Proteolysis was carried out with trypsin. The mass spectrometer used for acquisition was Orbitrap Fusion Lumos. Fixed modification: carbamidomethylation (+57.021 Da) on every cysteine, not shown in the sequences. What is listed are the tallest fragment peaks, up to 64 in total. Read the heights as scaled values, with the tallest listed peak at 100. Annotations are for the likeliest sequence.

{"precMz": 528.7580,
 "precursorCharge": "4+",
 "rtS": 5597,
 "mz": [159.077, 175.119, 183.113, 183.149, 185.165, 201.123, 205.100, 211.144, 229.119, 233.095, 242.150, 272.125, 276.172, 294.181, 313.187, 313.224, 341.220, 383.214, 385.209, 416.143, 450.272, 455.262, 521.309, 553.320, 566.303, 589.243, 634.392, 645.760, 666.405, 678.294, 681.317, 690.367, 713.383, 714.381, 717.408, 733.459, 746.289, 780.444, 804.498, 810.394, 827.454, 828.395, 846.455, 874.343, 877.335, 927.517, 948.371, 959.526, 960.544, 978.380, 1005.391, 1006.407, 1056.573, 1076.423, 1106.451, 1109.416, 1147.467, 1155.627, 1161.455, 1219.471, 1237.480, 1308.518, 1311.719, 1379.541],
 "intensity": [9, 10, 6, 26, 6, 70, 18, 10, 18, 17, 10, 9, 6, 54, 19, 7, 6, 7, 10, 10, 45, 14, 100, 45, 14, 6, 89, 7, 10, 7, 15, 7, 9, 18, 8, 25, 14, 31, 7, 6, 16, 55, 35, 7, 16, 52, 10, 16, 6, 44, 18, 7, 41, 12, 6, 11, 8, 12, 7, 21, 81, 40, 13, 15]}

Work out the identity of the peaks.
294.181 = y2+, 450.272 = y4+, 521.309 = y5+, 634.392 = y6+, 733.459 = y7+, 804.498 = y8+, 233.095 = b2+, 978.380 = b8+, 1109.416 = b9+, 1237.480 = b11+, 1308.518 = b12+, 276.172 = y2-H2O+, 1219.471 = b11-H2O+, 645.760 = b12-H2O++, 205.100 = a2+, 242.150 = int AAV, 341.220 = int VIAG

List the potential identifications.
TMMYQHADMAGAAVIAGVFK (99%)

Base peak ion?
m/z 521.309 is y5+: the last 5 residues (AGVFK), charge 1+.